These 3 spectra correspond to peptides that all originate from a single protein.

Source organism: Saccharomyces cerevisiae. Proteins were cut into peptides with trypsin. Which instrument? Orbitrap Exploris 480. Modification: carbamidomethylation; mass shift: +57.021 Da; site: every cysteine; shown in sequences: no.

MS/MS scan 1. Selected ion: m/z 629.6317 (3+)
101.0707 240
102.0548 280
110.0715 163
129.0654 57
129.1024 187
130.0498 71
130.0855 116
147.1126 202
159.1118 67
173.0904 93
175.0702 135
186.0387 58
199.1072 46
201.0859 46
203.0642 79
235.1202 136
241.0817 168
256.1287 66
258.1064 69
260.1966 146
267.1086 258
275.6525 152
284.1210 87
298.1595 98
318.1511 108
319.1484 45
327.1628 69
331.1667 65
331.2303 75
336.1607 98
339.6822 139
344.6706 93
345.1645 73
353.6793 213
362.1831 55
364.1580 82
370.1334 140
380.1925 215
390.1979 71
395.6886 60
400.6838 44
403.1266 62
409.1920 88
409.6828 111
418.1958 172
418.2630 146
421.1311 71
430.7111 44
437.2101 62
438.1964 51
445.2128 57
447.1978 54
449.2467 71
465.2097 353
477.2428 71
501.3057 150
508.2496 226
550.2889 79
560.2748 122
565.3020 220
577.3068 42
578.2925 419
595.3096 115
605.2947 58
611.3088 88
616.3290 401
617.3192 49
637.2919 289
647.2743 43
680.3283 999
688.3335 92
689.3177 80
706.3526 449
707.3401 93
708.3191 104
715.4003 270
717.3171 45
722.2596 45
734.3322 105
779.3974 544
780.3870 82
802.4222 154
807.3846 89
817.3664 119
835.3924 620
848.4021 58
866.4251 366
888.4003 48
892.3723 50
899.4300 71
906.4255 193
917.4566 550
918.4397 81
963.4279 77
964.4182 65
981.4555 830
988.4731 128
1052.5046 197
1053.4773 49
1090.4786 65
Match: TPHEIQEAN(+0.98)SVDM(+15.99)SALK
ID confidence: confident
Fragment ions: immonium Q = 101.0707, immonium E = 102.0548, immonium H = 110.0715, y1-18 = 129.1024, y1-17 = 130.0855, y1 = 147.1126, internal EA-28 = 173.0904, internal N(+0.98)S-28 = 175.0702, b2 = 199.1072, internal EA = 201.0859, internal N(+0.98)S = 203.0642, internal PH = 235.1202, internal QE = 258.1064, y2 = 260.1966, internal HE = 267.1086, b3-18 = 318.1511, y3 = 331.2303, b3 = 336.1607, b6-18^2 = 344.6706, b6-17^2 = 345.1645, b6^2 = 353.6793, internal HEI-18 = 362.1831, internal PHE = 364.1580, internal HEI = 380.1925, y7^2 = 390.1979, b7-18^2 = 409.1920, b7-17^2 = 409.6828, b7^2 = 418.1958, y4 = 418.2630, a4 = 437.2101, b8-17^2 = 445.2128, b4-18 = 447.1978, b4 = 465.2097, internal PHEI = 477.2428, y5-64 = 501.3057, internal HEIQ = 508.2496, b5-18 = 560.2748, y5 = 565.3020, b5 = 578.2925, y6-64 = 616.3290, y6 = 680.3283, b6-18 = 688.3335, b6-17 = 689.3177, b6 = 706.3526, y7-64 = 715.4003, y7 = 779.3974, b7 = 835.3924, y8 = 866.4251, b8 = 906.4255, y9-64 = 917.4566, y9-17 = 964.4182, y9 = 981.4555, y10 = 1052.5046, b10-18 = 1090.4786

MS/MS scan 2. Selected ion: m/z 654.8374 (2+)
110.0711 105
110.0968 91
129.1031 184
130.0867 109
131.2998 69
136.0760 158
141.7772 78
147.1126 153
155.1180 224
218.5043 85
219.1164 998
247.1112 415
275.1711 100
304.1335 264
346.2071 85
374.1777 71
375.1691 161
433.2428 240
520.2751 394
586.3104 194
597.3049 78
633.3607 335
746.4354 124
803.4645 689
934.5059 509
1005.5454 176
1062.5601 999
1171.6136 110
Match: M(+15.99)VGAMGLLSSAGAK
ID confidence: confident
Fragment ions: y1-18 = 129.1031, y1-17 = 130.0867, y1 = 147.1126, a2 = 219.1164, b2 = 247.1112, y3 = 275.1711, b3 = 304.1335, y4 = 346.2071, b4 = 375.1691, y5 = 433.2428, y6 = 520.2751, y7 = 633.3607, y8 = 746.4354, y9 = 803.4645, y10 = 934.5059, y11 = 1005.5454, y12 = 1062.5601

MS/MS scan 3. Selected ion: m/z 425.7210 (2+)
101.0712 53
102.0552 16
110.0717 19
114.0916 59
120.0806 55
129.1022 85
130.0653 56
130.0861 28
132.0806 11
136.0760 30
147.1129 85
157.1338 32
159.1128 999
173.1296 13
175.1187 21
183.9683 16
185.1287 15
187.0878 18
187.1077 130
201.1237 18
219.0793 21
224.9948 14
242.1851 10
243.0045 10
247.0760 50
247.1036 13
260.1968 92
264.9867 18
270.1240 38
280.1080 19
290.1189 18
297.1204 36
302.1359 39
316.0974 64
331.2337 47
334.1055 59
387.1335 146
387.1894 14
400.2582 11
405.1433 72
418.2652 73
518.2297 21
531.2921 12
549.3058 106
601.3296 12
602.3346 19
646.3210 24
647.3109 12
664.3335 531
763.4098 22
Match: SVDMSALK
ID confidence: confident
Fragment ions: y1-18 = 129.1022, y1-17 = 130.0861, y1 = 147.1129, internal AL-28 = 157.1338, a2 = 159.1128, internal AL = 185.1287, b2 = 187.1077, y4-17^2 = 201.1237, internal MS = 219.0793, y2-18 = 242.1851, internal DM = 247.0760, y2 = 260.1968, internal MSA = 290.1189, b3 = 302.1359, internal DMS-18 = 316.0974, y3 = 331.2337, internal DMS = 334.1055, y4-18 = 400.2582, internal DMSA = 405.1433, y4 = 418.2652, y5-18 = 531.2921, y5 = 549.3058, y6-18 = 646.3210, y6-17 = 647.3109, y6 = 664.3335

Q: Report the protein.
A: Cytochrome b-c1 complex subunit Rieske, mitochondrial (RIP1, P08067).

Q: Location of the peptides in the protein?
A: MVGAMGLLSSAGAK (59-72), TPHEIQEANSVDMSALK (122-138), SVDMSALK (131-138).

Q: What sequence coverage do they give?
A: 14% of the protein: 31 of 215 residues.